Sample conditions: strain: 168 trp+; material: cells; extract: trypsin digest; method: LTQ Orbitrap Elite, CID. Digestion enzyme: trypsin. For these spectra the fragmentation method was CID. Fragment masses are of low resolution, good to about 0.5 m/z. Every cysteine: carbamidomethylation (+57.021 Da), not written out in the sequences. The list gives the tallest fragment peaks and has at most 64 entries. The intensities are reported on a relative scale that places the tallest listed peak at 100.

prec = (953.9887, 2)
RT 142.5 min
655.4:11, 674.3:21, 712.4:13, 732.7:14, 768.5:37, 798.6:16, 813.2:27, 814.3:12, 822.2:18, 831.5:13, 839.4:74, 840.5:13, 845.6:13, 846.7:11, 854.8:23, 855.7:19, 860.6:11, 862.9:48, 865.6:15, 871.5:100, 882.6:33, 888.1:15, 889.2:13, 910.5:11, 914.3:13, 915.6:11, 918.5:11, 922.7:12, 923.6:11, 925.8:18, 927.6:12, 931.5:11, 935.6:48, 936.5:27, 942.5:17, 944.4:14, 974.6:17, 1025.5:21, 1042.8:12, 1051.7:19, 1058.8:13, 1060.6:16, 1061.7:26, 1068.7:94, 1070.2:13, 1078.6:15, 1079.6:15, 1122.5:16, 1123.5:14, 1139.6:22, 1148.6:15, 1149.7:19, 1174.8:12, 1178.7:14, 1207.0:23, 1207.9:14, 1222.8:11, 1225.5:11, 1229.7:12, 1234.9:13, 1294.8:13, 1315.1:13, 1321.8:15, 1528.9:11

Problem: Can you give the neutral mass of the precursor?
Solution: 1905.963 Da, calculated as (m/z − 1.00728) × 2.

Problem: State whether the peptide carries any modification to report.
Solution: The answer is no.

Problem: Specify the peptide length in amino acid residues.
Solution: It contains 16 residues.

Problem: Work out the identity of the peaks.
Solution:
mz,ion
655.4,b6
768.5,b7
839.4,y7
840.5,y7 isotope
865.6,b8-NH3
871.5,b15(2+)
882.6,b8
1025.5,y8
1068.7,b9
1122.5,y9-NH3
1123.5,y9-NH3 isotope
1139.6,y9
1148.6,b10-NH3
1294.8,b11
1528.9,b13

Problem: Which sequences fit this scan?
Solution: KLNGELINWPESFNVF
Est. probability: 99%

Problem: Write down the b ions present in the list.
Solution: b6, b7, b8, b9, b11, b13 and b15.